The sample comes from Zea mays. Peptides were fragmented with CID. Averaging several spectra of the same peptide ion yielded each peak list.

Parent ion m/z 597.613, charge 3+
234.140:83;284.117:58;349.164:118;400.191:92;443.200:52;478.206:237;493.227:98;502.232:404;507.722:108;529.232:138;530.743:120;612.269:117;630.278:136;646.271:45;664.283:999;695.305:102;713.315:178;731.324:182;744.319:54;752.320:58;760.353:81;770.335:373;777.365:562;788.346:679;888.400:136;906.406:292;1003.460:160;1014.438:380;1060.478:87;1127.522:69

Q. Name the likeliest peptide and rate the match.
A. VHYETTGPEIWEDSK (very high, 98%)

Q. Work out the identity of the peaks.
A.
- y2, 234.140
- GPE internal, 284.117
- y3, 349.164
- b3, 400.191
- b8²⁺, 443.200
- y4, 478.206
- y8-H2O²⁺, 493.227
- y8²⁺, 502.232
- b9²⁺, 507.722
- b4, 529.232
- y9²⁺, 530.743
- b5-H2O, 612.269
- b5, 630.278
- y5-H2O, 646.271
- y5, 664.283
- b6-H2O, 713.315
- b6, 731.324
- a7, 760.353
- b7-H2O, 770.335
- y6, 777.365
- b7, 788.346
- y7-H2O, 888.400
- y7, 906.406
- y8, 1003.460
- b9, 1014.438
- y9, 1060.478
- b10, 1127.522